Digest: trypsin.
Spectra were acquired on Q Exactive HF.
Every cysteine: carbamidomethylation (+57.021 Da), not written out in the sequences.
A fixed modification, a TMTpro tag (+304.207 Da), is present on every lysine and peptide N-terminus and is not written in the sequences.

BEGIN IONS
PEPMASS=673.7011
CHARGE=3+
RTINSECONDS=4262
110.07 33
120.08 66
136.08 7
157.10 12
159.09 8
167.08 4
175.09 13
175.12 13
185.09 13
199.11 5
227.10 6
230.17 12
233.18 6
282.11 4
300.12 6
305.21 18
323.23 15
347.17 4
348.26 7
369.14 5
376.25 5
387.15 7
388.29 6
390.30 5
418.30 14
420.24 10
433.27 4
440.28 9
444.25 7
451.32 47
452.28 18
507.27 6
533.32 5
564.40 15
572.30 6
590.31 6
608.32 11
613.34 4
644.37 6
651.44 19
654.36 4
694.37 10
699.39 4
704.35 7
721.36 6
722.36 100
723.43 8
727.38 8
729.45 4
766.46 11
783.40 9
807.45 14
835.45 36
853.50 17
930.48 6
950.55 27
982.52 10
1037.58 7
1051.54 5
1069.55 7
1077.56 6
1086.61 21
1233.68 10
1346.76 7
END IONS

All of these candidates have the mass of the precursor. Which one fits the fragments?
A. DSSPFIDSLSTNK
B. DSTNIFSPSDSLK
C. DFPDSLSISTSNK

B; DSTNIFSPSDSLK.

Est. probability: 0.99
Matched peaks: 120.08 immonium F, 157.10 internal SP-28, 167.08 internal SP-18, 185.09 internal SP, 282.11 internal PSD-18, 300.12 internal PSD, 305.21 tag ion, 387.15 internal SPSD, 420.24 b1, 451.32 y1, 507.27 b2, 564.40 y2, 590.31 b3-18, 608.32 b3, 651.44 y3, 694.37 a4, 704.35 b4-18, 722.36 b4, 766.46 y4, 807.45 a5, 835.45 b5, 853.50 y5, 950.55 y6, 982.52 b6, 1037.58 y7, 1051.54 b7-18, 1069.55 b7